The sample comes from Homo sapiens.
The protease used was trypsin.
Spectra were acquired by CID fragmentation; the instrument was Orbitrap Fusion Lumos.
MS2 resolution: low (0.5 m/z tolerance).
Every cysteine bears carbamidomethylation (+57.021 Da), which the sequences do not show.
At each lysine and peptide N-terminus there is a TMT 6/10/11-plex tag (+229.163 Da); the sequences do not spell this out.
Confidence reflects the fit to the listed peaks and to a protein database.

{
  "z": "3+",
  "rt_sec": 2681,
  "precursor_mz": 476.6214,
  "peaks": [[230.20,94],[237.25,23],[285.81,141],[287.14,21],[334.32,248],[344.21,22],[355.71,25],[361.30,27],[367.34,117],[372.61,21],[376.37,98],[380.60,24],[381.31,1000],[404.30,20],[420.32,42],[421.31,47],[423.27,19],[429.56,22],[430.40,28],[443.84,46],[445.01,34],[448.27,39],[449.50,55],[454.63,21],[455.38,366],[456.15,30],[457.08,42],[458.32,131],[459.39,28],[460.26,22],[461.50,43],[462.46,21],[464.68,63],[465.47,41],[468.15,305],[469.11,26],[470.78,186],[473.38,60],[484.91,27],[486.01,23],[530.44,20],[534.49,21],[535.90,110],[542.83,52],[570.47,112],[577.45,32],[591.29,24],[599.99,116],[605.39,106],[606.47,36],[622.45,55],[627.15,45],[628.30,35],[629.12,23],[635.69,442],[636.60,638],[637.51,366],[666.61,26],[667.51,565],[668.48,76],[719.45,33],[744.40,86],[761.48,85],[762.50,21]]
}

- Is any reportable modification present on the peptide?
  The answer is no.

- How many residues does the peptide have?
  8 residues long.

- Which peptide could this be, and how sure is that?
  NNFRPPPK [0.99]

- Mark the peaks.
  381.31 -> b4²⁺, 667.51 -> y4, 455.38 -> y2-H2O, 334.32 -> y4²⁺, 470.78 -> p-H2O³⁺, 285.81 -> y3²⁺, 458.32 -> b2, 570.47 -> y3, 605.39 -> b3, 376.37 -> y1, 761.48 -> b4, 668.48 -> y4 iso1, 473.38 -> y2, 606.47 -> b3 iso1, 459.39 -> b2 iso1, 344.21 -> b1, 762.50 -> b4 iso1

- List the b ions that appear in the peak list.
  b1, b2, b3 and b4.

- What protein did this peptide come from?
  Dimethyladenosine transferase (DIMT1, Q9UNQ2), residues 194 to 201.